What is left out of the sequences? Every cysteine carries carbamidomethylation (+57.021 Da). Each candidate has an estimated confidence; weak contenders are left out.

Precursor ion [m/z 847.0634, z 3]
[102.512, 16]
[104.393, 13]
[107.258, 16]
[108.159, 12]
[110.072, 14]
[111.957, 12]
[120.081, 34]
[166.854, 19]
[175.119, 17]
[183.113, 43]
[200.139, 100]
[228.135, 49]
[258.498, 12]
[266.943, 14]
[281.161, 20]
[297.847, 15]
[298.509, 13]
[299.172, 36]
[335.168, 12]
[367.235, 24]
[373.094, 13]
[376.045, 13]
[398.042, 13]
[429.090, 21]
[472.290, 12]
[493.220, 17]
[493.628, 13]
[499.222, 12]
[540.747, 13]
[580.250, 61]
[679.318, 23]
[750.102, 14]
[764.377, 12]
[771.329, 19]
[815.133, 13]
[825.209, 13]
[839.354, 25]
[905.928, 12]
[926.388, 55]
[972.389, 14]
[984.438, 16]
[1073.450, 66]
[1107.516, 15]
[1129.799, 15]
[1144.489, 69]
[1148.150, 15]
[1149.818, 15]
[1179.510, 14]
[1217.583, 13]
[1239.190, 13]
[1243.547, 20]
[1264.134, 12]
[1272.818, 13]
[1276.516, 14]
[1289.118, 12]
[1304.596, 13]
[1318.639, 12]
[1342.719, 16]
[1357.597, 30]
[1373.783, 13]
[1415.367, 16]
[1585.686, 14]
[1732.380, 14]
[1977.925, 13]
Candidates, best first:
#1 QVAIEFDEHINVAFSCVSASCR 99%
Molecular formula: C108H167N31O36S2; Matched intensity: 47%; Cleavages seen: 12 of 21
Assignments: 110.072 = Imm-H, 120.081 = Imm-F, 175.119 = y1, 200.139 = a2, 228.135 = b2, 281.161 = b3-H2O, 299.172 = b3, 493.220 = y4, 580.250 = y5, 679.318 = y6, 839.354 = y7, 926.388 = y8, 1073.450 = y9, 1144.489 = y10, 1243.547 = y11, 1357.597 = y12

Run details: Sample organism: Homo sapiens. Conditions of this sample: clinical group: histologically normal; time: adult; material: platelets; extract: SDS-PAGE gel protein fractionation; method: gel fractionation, LTQ Orbitrap Velos; fraction: 30. The protein sample was treated with trypsin for digestion. Precursors were fragmented using HCD.